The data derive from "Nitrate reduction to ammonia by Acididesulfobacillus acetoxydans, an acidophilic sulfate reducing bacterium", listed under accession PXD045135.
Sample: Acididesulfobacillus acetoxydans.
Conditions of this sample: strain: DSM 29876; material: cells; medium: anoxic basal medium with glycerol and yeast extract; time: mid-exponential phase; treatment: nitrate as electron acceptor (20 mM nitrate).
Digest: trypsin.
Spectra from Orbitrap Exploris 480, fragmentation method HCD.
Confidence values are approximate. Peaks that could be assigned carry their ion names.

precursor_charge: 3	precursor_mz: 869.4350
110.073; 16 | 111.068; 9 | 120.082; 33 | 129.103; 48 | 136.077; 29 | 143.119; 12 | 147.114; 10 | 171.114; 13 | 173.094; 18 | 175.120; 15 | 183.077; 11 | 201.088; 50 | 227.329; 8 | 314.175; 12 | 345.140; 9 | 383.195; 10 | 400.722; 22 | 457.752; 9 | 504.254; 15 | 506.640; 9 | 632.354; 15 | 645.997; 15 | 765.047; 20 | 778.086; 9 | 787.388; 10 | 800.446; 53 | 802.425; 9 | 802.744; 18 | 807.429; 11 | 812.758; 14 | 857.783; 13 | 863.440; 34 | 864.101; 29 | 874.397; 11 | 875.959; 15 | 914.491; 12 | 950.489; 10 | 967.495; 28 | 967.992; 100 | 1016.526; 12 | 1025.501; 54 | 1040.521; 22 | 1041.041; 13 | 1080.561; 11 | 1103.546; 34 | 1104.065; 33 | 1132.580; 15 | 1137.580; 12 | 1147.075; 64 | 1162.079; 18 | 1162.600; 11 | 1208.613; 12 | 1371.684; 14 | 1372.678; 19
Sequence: unidentified
Precursor neutral mass: 2605.283 Da